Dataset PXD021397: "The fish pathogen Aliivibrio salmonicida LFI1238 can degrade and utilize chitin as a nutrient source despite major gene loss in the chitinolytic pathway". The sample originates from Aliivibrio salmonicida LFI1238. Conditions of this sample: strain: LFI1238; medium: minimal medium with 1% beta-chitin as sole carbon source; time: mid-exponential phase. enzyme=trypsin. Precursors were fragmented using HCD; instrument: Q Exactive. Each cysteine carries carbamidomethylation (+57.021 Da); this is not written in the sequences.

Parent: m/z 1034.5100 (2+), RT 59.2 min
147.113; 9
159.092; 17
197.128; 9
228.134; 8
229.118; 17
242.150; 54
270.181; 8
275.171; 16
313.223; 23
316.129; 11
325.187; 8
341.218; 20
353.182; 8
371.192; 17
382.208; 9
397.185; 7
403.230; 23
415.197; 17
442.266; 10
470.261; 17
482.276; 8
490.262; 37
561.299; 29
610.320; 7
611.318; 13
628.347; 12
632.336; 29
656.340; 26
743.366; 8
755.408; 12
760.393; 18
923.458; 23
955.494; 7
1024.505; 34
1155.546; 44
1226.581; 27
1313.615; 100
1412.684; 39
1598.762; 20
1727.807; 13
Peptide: AGLVEWVSAMTYQAASGAGAK (prob. 99%)
Modified residues: none; Elemental formula: C91H142N24O29S; Calculated monoisotopic mass: 2067.0095 Da; Precursor mass error: -2.0 ppm; Explained intensity: 89%; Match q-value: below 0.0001; Organism: Aliivibrio salmonicida; Precursor neutral mass: 2067.005 Da
Peaks accounted for: y(1)+ (147.113), imm. W (159.092), int VE (229.118), b(3)+ (242.150), int GLV (270.181), y(3)+ (275.171), a(4)+ (313.223), int EW (316.129), b(4)+ (341.218), int VEW-H2O (397.185), y(5)+ (403.230), int VEW (415.197), a(5)+ (442.266), b(5)+ (470.261), y(6)+ (490.262), y(7)+ (561.299), a(6)+ (628.347), y(8)+ (632.336), b(6)+ (656.340), y(9)-NH3+ (743.366), b(7)+ (755.408), y(9)+ (760.393), y(10)+ (923.458), y(11)+ (1024.505), y(12)+ (1155.546), y(13)+ (1226.581), y(14)+ (1313.615), y(15)+ (1412.684), y(16)+ (1598.762), y(17)+ (1727.807)